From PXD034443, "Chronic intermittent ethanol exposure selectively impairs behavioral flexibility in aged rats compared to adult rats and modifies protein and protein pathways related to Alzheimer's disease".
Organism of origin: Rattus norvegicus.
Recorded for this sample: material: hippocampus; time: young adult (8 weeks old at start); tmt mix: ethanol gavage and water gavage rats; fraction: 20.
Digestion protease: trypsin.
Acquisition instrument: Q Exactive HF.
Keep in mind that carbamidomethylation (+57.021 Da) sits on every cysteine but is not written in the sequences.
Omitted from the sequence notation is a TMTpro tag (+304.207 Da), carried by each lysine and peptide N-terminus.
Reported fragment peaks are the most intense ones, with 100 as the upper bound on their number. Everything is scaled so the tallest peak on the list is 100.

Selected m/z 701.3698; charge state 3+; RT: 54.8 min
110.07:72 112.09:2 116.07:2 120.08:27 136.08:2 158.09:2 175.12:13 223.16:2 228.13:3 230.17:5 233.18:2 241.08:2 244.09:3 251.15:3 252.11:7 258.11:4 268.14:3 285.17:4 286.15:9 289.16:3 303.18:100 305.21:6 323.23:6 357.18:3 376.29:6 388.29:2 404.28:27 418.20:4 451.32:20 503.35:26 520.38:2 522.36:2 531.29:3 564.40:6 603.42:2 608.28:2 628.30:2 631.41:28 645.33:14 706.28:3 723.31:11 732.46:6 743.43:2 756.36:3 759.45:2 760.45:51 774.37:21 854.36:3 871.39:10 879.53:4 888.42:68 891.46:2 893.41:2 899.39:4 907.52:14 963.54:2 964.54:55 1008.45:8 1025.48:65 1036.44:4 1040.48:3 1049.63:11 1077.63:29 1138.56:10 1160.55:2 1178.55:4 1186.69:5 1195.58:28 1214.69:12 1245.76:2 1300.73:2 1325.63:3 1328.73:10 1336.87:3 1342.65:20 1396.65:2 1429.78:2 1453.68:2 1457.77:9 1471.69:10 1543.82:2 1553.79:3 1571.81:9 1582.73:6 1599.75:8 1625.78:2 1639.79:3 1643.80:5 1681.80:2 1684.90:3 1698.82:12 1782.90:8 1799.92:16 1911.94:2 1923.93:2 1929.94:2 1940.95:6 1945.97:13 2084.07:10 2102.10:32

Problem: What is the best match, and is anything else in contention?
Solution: VVQEFGLHNENLDQR
Est. probability: 99%

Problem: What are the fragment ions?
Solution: 175.12: y1+ +R, 303.18: y2+ +Q, 418.20: y3+ +D, 531.29: y4+ +L, 645.33: y5+ +N, 774.37: y6+ +E, 888.42: y7+ +N, 1025.48: y8+ +H, 1138.56: y9+ +L, 1195.58: y10+ +G, 1342.65: y11+ +F, 1471.69: y12+ +E, 1599.75: y13+ +Q, 1698.82: y14+ +V, 404.28: b1+ +V, 503.35: b2+ +V, 631.41: b3+ +Q, 760.45: b4+ +E, 907.52: b5+ +F, 964.54: b6+ +G, 1077.63: b7+ +L, 1214.69: b8+ +H, 1328.73: b9+ +N, 1457.77: b10+ +E, 1571.81: b11+ +N, 1684.90: b12+ +L, 1799.92: b13+ +D, 158.09: y1-NH3+, 285.17: y2-H2O+, 286.15: y2-NH3+, 628.30: y5-NH3+, 756.36: y6-H2O+, 871.39: y7-NH3+, 1008.45: y8-NH3+, 1178.55: y10-NH3+, 1325.63: y11-NH3+, 1453.68: y12-H2O+, 1582.73: y13-NH3+, 1681.80: y14-NH3+, 743.43: b4-NH3+, 1553.79: b11-H2O+, 1782.90: b13-NH3+, 891.46: b13-H2O++, 376.29: a1+, 603.42: a3+, 732.46: a4+, 879.53: a5+, 1049.63: a7+, 1186.69: a8+, 1300.73: a9+, 1429.78: a10+, 1543.82: a11+, 2102.10: precursor+, 223.16: internal LH-CO, 228.13: internal VQ, 244.09: internal NE, 251.15: internal LH, 252.11: internal HN, 258.11: internal QE, 357.18: internal VQE, 110.07: H immonium, 112.09: R-NH3 immonium, 120.08: F immonium, 305.21: cleaved tag

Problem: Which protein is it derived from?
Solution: RNA uridylyltransferase (Tut7, A0A8I6GE00), residues 302 to 316.

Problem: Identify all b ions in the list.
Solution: b1, b2, b3, b4, b5, b6, b7, b8, b9, b10, b11, b12 and b13.

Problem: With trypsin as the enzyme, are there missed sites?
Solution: No site was missed.

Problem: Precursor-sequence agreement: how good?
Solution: The m/z should be 701.3698 in theory, so the error is -0.1 ppm.